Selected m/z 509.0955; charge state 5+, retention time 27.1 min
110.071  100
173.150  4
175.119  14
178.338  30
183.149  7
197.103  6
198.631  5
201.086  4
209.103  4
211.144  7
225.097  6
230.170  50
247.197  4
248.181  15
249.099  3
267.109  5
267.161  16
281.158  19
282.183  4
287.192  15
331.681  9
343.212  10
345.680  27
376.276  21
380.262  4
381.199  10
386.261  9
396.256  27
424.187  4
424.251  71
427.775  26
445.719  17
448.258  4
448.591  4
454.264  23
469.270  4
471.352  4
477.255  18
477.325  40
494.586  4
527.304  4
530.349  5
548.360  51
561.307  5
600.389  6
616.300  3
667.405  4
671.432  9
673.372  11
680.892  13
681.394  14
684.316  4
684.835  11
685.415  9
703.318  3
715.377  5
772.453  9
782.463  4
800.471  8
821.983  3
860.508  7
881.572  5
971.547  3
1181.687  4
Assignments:
376.276 → y1
477.325 → y2
548.360 → y3
685.415 → y4
343.212 → y4^2
772.453 → y5
971.547 → y7
1181.687 → y9
287.192 → b1
424.251 → b2
561.307 → b3
281.158 → b3^2
345.680 → b4^2
381.199 → b5^2
445.719 → b6^2
680.892 → b8^2
454.264 → b8^3
530.349 → y3-H2O
667.405 → y4-H2O
396.256 → a2
183.149 → int(PL-CO)
197.103 → int(SH-CO)
201.086 → int(EA)
209.103 → int(HA)
211.144 → int(PL)
225.097 → int(SH)
249.099 → int(HE-H2O)
267.109 → int(HE)
282.183 → int(PLA)
471.352 → int(IK(tmt))
600.389 → int(EIK(tmt))
671.432 → int(AEIK(tmt))
110.071 → immonium H
230.170 → intact tag
681.394 → b8^2 13C
Likeliest peptide: (tmt)-GHHEAEIK(tmt)PLAQSHATK(tmt)
Estimated probability: 65%
Alternative assignments: (tmt)-GHHEAELK(tmt)PLAQSHATK(tmt) (prob. 35%)
Measured neutral mass: 2540.441 Da

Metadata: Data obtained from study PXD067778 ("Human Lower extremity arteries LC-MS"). The analysed material came from Homo sapiens. Recorded for this sample: material: lower extremity artery. Enzyme: trypsin. Fragment spectra were generated by HCD and measured on TripleTOF 5600.